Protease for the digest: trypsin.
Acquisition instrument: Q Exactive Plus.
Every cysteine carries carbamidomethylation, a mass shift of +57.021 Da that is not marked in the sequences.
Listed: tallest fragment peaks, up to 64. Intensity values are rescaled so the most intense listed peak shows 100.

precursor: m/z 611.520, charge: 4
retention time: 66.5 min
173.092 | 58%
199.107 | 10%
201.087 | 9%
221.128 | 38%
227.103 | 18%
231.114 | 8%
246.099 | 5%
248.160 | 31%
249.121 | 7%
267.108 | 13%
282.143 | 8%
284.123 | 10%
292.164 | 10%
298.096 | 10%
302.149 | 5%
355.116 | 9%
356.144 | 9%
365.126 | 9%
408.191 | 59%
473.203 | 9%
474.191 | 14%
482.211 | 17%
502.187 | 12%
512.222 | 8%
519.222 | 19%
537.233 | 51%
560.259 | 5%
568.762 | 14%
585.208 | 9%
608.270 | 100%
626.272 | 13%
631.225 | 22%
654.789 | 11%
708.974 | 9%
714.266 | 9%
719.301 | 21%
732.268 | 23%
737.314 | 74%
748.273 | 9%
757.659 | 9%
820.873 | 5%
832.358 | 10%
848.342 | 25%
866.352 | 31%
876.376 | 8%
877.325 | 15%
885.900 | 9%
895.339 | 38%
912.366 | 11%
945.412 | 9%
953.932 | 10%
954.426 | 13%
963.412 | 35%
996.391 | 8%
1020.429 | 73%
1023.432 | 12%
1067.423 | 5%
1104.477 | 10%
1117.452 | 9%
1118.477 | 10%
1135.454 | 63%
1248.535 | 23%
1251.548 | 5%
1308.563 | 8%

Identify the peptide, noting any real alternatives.
ATFGCHETYKLDGPEEAECTK
P(correct): 99%
Alternatives: -

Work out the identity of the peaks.
173.09 [b2]; 199.11 [PE-CO internal]; 201.09 [EA internal]; 221.13 [TF-CO internal]; 227.10 [PE internal]; 231.11 [TF-H2O internal]; 248.16 [y2]; 249.12 [TF internal]; 267.11 [HE internal]; 284.12 [GPE internal]; 292.16 [a3]; 298.10 [CH internal]; 302.15 [b3-H2O]; 355.12 [GCH internal]; 356.14 [PEE internal]; 365.13 [FGC internal]; 408.19 [y3]; 473.20 [y8-H2O^2]; 482.21 [y8^2]; 502.19 [FGCH internal]; 519.22 [y4-H2O]; 537.23 [y4]; 608.27 [y5]; 719.30 [y6-H2O]; 737.31 [y6]; 757.66 [y19^3]; 820.87 [y14^2]; 848.34 [y7-H2O]; 866.35 [y7]; 963.41 [y8]; 1020.43 [y9]; 1067.42 [b9]; 1117.45 [y10-H2O]; 1135.45 [y10]; 1248.54 [y11]

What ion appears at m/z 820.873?
The m/z 820.873 peak is y14^2, meaning the last 14 residues (TYKLDGPEEAECTK), charge 2+.